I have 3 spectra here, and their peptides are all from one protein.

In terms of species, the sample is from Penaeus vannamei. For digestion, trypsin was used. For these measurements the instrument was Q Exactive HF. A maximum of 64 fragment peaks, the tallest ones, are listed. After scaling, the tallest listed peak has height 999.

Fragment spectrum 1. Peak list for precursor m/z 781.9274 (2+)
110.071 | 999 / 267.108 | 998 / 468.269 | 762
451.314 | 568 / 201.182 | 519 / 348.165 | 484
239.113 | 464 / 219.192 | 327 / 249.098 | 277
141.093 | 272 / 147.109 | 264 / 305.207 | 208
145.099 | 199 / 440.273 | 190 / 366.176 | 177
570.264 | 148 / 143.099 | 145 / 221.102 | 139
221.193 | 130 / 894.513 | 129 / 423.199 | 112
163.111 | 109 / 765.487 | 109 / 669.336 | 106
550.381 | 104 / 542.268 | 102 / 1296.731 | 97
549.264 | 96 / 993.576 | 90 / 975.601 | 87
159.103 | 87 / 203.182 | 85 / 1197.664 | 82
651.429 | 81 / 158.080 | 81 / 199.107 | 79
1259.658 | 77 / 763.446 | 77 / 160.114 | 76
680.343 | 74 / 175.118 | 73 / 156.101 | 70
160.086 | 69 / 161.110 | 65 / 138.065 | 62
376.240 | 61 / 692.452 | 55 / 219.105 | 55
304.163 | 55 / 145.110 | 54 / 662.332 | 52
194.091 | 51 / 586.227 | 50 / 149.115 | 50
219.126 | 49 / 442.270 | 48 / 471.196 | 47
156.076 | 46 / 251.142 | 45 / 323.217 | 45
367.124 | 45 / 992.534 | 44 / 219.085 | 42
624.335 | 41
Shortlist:
* HEVGFVENTVK[iTRAQ8plex] (prob. 0.99)
Fragment ions:
451.31: y1 +K[iTRAQ8plex]
550.38: y2 +V
651.43: y3 +T
765.49: y4 +N
894.51: y5 +E
993.58: y6 +V
1197.66: y8 +GF
1296.73: y9 +V
267.11: b2 +HE
366.18: b3 +V
423.20: b4 +G
570.26: b5 +F
669.34: b6 +V
249.10: b2-H2O
348.17: b3-H2O
239.11: a2
542.27: a5
304.16: VGF internal
110.07: immonium H

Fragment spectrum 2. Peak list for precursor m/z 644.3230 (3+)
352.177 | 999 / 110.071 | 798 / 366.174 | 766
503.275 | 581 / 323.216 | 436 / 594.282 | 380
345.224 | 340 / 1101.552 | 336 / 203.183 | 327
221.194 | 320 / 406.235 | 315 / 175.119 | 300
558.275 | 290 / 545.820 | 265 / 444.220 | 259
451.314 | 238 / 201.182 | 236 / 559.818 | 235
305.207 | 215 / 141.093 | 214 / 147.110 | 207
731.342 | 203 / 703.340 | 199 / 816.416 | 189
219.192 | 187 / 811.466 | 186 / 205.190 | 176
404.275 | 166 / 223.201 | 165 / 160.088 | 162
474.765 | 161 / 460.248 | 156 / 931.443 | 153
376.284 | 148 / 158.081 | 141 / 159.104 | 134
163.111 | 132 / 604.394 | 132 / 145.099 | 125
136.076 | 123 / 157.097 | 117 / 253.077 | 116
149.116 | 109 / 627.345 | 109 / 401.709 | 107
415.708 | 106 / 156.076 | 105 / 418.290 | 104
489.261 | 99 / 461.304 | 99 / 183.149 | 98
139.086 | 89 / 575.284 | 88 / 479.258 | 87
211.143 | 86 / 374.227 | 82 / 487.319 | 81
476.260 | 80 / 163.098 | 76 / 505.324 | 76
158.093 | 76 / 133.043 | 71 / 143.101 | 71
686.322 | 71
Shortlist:
* [iTRAQ8plex]-C[Propionamide]DHVGLDIQDDLGR (prob. 0.90)
Fragment ions:
175.12: y1 +R
345.22: y3 +LG
460.25: y4 +D
575.28: y5 +D
703.34: y6 +Q
816.42: y7 +I
931.44: y8 +D
1101.55: y10 +GL
479.26: b1 +[iTRAQ8plex]-C[Propionamide]
594.28: b2 +D
731.34: b3 +H
366.17: b3++
415.71: b4++ +V
444.22: b5++ +G
558.28: b7++ +LD
158.09: y1-NH3
157.10: VG internal
110.07: immonium H

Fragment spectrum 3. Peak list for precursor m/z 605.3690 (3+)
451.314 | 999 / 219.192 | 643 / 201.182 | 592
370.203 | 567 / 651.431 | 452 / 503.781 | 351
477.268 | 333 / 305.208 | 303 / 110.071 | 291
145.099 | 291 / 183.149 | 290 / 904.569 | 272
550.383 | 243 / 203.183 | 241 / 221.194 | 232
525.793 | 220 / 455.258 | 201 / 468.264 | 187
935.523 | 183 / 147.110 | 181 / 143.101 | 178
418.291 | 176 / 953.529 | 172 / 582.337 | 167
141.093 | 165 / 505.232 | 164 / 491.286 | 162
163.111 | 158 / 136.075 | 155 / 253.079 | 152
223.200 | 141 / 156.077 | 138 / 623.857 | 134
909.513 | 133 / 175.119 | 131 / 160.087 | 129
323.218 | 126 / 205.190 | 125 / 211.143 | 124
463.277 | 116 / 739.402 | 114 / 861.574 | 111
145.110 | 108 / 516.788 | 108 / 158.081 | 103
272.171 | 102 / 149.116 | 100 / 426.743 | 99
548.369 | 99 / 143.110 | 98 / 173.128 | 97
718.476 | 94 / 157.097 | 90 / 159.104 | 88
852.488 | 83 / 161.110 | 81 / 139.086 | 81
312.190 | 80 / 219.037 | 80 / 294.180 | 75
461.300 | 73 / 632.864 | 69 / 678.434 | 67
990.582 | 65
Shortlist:
* [iTRAQ8plex]-RYDLTPITVK[iTRAQ8plex] (prob. 0.99)
Fragment ions:
451.31: y1 +K[iTRAQ8plex]
550.38: y2 +V
651.43: y3 +T
861.57: y5 +PI
739.40: b3 +[iTRAQ8plex]-RYD
370.20: b3++
852.49: b4 +L
426.74: b4++
953.53: b5 +T
477.27: b5++
525.79: b6++ +P
582.34: b7++ +I
632.86: b8++ +T
935.52: b5-H2O
468.26: b5-H2O++
516.79: b6-H2O++
623.86: b8-H2O++
294.18: LTP-H2O internal
312.19: LTP internal
136.08: immonium Y

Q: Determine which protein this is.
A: Endoplasmic reticulum-Golgi intermediate compartment protein 1 (C7M84_014981, A0A423SS11).

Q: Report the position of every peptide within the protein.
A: CDHVGLDIQDDLGR (84-97), HEVGFVENTVK (98-108), RYDLTPITVK (233-242).

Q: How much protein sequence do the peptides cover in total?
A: Covered residues: 35/291 (12%).